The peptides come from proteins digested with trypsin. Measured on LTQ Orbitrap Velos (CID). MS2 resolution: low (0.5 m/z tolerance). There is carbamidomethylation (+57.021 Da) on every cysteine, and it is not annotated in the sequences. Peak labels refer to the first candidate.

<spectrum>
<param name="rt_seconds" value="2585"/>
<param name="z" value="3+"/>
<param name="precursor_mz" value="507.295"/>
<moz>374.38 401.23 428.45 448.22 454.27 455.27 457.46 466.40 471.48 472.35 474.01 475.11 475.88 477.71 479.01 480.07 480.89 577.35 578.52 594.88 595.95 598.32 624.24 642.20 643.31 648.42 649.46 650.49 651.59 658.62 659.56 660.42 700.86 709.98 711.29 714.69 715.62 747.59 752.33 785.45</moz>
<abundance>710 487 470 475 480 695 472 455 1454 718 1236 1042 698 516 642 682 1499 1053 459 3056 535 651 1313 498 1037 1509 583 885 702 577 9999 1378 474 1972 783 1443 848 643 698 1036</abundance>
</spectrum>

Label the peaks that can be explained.
- y(5), 577.35
- y(6) +A, 648.42
- y(7) +V, 747.59
- y(7)^2, 374.38
- y(11)^2, 594.88
- y(12)^2 +E, 659.56
- y(13)^2 +T, 709.98
- y(13)^3, 474.01
- y(12)-18^2, 650.49
- b(6)-17, 643.31
- y(5)+i, 578.52
- y(6)+i, 649.46

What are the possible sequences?
TTETQVLVASAQK[+8.0142]K[+8.0142] - 0.99